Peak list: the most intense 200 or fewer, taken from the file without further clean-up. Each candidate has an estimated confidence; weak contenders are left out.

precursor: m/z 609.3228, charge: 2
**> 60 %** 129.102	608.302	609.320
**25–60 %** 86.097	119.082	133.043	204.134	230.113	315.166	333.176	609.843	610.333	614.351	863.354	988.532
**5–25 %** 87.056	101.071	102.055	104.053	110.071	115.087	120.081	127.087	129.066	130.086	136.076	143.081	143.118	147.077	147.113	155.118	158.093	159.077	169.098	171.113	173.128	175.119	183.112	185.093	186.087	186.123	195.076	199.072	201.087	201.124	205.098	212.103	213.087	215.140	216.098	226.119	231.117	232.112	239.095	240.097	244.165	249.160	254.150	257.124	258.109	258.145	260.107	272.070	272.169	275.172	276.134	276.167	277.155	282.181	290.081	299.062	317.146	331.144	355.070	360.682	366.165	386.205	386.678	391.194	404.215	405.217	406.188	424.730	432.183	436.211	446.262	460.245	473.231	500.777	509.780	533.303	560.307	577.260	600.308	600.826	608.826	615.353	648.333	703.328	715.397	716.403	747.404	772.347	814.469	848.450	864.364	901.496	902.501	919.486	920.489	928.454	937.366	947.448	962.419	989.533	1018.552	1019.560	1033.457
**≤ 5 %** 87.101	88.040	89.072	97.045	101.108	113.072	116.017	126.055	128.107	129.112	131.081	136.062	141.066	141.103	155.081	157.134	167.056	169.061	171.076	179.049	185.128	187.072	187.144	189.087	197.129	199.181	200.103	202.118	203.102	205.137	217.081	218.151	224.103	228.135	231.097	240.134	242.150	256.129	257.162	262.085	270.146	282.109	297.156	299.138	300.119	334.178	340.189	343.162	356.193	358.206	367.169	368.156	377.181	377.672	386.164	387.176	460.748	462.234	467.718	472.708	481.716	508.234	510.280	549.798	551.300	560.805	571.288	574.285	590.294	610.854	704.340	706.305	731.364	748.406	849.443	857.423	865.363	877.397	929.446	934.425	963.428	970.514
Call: TQSSVTPIEQK
Assignment confidence: 0.99
Also possible: none close
Mods: none
Formula: C51H88N14O20
Explained intensity: 29%
Cleavages seen: 8 of 10
From protein: Ankyrin repeat protein 1 (GL50803_0027925, A8B440)
Location: 196-206
Observed mass: 1216.631 Da
Residues the ladder does not order: T1-Q2, P7-I8
Fragment assignments:
147.11  y1
275.17  y2
404.22  y3
614.35  y5
715.40  y6
358.21  y6 2+
814.47  y7
901.50  y8
988.53  y9
230.11  b2
317.15  b3
129.10  y1-H2O
130.09  y1-NH3
257.16  y2-H2O
258.15  y2-NH3
386.21  y3-H2O
970.51  y9-H2O
549.80  y10-H2O 2+
212.10  b2-H2O
213.09  b2-NH3
299.14  b3-H2O
300.12  b3-NH3
386.16  b4-H2O
202.12  a2
609.32  prec 2+
340.19  internal-PIE
86.10  Imm-L/I
101.07  Imm-Q
101.11  Imm-K
102.06  Imm-E
87.10  Imm-L/I M+1
231.12  b2 M+1
405.22  y3 M+1
615.35  y5 M+1
716.40  y6 M+1
902.50  y8 M+1
989.53  y9 M+1

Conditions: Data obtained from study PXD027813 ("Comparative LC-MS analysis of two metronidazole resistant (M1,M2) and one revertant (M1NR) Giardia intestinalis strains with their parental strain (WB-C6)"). The specimen is from Giardia lamblia ATCC 50803. The sample: material: trophozoite cells; medium: TYI-S-33; strain: WB-C6; genotype: parental, metronidazole sensitive. Protease: trypsin. Fragmentation was carried out by HCD, with Q Exactive Plus as the instrument.